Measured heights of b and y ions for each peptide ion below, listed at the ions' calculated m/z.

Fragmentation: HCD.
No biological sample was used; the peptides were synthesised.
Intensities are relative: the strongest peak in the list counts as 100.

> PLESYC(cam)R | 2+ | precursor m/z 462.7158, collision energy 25
175.119 = 3 <y1>
211.144 = 28 <b2>
335.150 = 2 <y2>
340.187 = 9 <b3>
414.189 = 1 <y6++>
427.219 = 1 <b4>
498.213 = 5 <y3>
585.245 = 30 <y4>
714.288 = 100 <y5>
827.372 = 46 <y6>

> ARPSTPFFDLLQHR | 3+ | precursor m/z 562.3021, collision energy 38
156.593 = 2 <y2++>
175.119 = 32 <y1>
228.146 = 11 <b2>
257.143 = 2 <b5++>
277.164 = 3 <y4++>
305.669 = 14 <b6++>
312.178 = 20 <y2>
325.198 = 2 <b3>
333.706 = 5 <y5++>
379.203 = 6 <b7++>
391.219 = 3 <y6++>
412.230 = 4 <b4>
440.236 = 41 <y3>
464.754 = 2 <y7++>
510.251 = 1 <b9++>
513.278 = 100 <b5>
553.320 = 52 <y4>
586.814 = 1 <y9++>
666.405 = 48 <y5>
757.399 = 50 <b7>
781.432 = 53 <y6>
904.468 = 3 <b8>
928.500 = 33 <y7>
1019.495 = 39 <b9>
1075.568 = 7 <y8>
1132.579 = 4 <b10>
1172.621 = 2 <y9>

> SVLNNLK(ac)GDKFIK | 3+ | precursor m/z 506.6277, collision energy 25
147.113 = 1 <y1>
187.108 = 11 <b2>
552.824 = 4 <y9++>
609.846 = 17 <y10++>
666.388 = 100 <y11++>
707.409 = 2 <y6>
715.922 = 1 <y12++>
877.514 = 2 <y7>

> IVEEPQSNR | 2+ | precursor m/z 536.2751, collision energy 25
213.160 = 52 <b2>
289.162 = 1 <y2>
301.156 = 15 <y5++>
342.202 = 15 <b3>
376.194 = 4 <y3>
430.199 = 7 <y7++>
471.245 = 14 <b4>
479.733 = 8 <y8++>
504.252 = 1 <y4>
601.305 = 62 <y5>
730.348 = 23 <y6>
859.390 = 100 <y7>
958.459 = 10 <y8>

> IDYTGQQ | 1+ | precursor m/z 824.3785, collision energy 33
147.076 = 100 <y1>
229.118 = 39 <b2>
275.135 = 26 <y2>
332.156 = 26 <y3>
392.182 = 44 <b3>
433.204 = 33 <y4>
493.229 = 26 <b4>
550.251 = 11 <b5>
596.267 = 16 <y5>
678.309 = 16 <b6>

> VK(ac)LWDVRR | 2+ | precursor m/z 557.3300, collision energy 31
175.119 = 63 <y1>
270.181 = 100 <b2>
366.201 = 7 <y5++>
383.265 = 39 <b3>
422.743 = 22 <y6++>
430.288 = 52 <y3>
470.274 = 3 <b7++>
507.796 = 40 <y7++>
545.315 = 18 <y4>
569.345 = 7 <b4>
684.372 = 15 <b5>
731.395 = 24 <y5>
844.479 = 29 <y6>
939.541 = 28 <b7>

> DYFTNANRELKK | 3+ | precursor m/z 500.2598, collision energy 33
147.113 = 40 <y1>
275.208 = 16 <y2>
279.098 = 28 <b2>
388.292 = 6 <y3>
394.243 = 1 <y6++>
426.166 = 1 <b3>
429.761 = 5 <y7++>
486.783 = 19 <y8++>
537.307 = 63 <y9++>
610.841 = 100 <y10++>
692.373 = 2 <y11++>
787.478 = 3 <y6>
858.516 = 5 <y7>
972.559 = 6 <y8>

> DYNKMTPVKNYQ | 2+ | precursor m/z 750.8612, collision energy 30
147.076 = 54 <y1>
279.098 = 39 <b2>
310.140 = 46 <y2>
393.140 = 20 <b3>
424.183 = 12 <y3>
475.226 = 9 <b8++>
521.235 = 17 <b4>
552.278 = 51 <y4>
554.795 = 18 <y9++>
596.295 = 20 <b10++>
611.816 = 18 <y10++>
651.346 = 7 <y5>
652.276 = 42 <b5>
677.827 = 19 <b11++>
693.348 = 16 <y11++>
748.399 = 100 <y6>
753.324 = 58 <b6>
849.446 = 58 <y7>
949.445 = 16 <b8>
980.487 = 36 <y8>
1077.540 = 11 <b9>
1108.582 = 14 <y9>
1191.583 = 7 <b10>
1222.625 = 6 <y10>
1354.646 = 6 <b11>

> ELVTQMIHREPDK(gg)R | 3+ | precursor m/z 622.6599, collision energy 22
243.134 = 28 <b2>
342.202 = 7 <b3>
417.257 = 22 <y2>
443.250 = 2 <b4>
457.744 = 8 <y6++>
526.273 = 15 <y7++>
554.800 = 2 <b9++>
582.815 = 9 <y8++>
619.322 = 13 <b10++>
629.337 = 10 <y4>
648.336 = 23 <y9++>
702.349 = 1 <b6>
712.365 = 27 <y10++>
725.361 = 22 <b12++>
762.889 = 94 <y11++>
812.423 = 100 <y12++>
815.433 = 1 <b7>
868.965 = 3 <y13++>
952.492 = 2 <b8>

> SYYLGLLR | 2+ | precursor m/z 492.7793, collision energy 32
175.119 = 13 <y1>
251.103 = 42 <b2>
288.203 = 4 <y2>
401.287 = 4 <y3>
414.166 = 11 <b3>
458.309 = 81 <y4>
571.393 = 64 <y5>
734.456 = 100 <y6>
897.519 = 1 <y7>

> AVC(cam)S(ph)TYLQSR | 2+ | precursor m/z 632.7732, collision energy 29
171.113 = 54 <b2>
175.119 = 15 <y1>
262.151 = 57 <y2>
331.143 = 34 <b3>
333.682 = 3 <y5++>
390.210 = 86 <y3>
503.294 = 100 <y4>
547.720 = 90 <y8++>
597.255 = 8 <y9++>
666.357 = 93 <y5>
767.405 = 54 <y6>
934.403 = 46 <y7>
1003.395 = 3 <b8>
1094.434 = 29 <y8>